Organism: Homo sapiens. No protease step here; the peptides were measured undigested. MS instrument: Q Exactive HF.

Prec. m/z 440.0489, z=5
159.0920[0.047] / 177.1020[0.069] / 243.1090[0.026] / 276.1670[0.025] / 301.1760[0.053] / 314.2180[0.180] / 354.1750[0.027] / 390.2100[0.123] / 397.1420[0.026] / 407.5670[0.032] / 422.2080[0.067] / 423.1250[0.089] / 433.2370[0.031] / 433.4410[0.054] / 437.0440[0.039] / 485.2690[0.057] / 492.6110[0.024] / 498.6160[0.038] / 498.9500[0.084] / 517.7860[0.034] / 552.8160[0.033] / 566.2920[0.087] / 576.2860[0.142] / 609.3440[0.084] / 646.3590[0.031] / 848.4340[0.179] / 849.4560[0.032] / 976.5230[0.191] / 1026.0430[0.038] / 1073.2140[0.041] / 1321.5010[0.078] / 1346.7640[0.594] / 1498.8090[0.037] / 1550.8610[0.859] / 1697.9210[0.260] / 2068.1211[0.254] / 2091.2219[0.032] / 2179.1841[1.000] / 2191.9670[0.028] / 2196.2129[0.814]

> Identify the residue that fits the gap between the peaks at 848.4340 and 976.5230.
Between the peaks lies a gap of 128.0890, matching lysine (K), for which the residue mass is 128.0950.

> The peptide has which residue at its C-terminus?
Arginine, written R.

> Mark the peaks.
y2 +TR = 276.1670, y3 +N = 390.2100, y4 +W = 576.2860, y7 +GSK = 848.4340, y8 +K = 976.5230, y9 2+ +K = 552.8160, y12 +GGK = 1346.7640, y13 3+ +F = 498.6160, y14 +G = 1550.8610, y15 +F = 1697.9210, y15 2+ = 849.4560, y16 3+ +K = 609.3440, y18 +NQ = 2068.1211, b5 = 646.3590, b11 3+ = 407.5670, y18-NH3 2+ = 1026.0430, b3-NH3 = 354.1750, b3-H2O 2+ = 177.1020, parent = 2196.2129, int(NQ) = 243.1090, int(GKK) = 314.2180, Imm-W = 159.0920

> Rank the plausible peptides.
KNQKFGFGGKKKGSKWNTR
Confidence: 99%

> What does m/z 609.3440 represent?
The signal at m/z 609.3440 is annotated y16 3+: the last 16 residues (KFGFGGKKKGSKWNTR), charge 3+.